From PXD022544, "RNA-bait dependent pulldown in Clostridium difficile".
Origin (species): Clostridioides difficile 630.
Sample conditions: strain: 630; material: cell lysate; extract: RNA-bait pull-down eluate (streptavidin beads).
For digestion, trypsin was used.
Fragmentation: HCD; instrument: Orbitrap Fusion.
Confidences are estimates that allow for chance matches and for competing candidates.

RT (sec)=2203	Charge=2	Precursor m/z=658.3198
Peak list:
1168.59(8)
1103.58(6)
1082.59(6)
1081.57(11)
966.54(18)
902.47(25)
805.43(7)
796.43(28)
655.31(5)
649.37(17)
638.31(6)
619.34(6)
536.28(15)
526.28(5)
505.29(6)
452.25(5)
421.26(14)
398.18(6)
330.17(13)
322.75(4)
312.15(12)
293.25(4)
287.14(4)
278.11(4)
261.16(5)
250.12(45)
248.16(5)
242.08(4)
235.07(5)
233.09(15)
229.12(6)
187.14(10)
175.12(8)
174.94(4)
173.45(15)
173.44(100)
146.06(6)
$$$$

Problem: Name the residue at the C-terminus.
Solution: Arginine (R).

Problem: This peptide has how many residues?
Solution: 11 residues long.

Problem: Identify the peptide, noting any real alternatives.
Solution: M(ox)SDGLFLDVFR - 99%

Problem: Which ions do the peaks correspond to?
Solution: y6 796.43 | y8 966.54 | y5 649.37 | y4 536.28 | y3 421.26 | y9 1081.57 | y1 175.12 | y10 1168.59 | b2 235.07

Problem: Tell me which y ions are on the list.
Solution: y1, y3, y4, y5, y6, y8, y9 and y10.

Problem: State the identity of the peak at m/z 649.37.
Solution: m/z: 649.37 | Ion: y5 | Description: the last 5 residues (LDVFR), charge 1+

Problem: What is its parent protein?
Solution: Isocitrate dehydrogenase NAD-dependent (icd, Q18A33), residues 176 to 186.

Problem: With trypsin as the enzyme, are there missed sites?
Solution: No, none.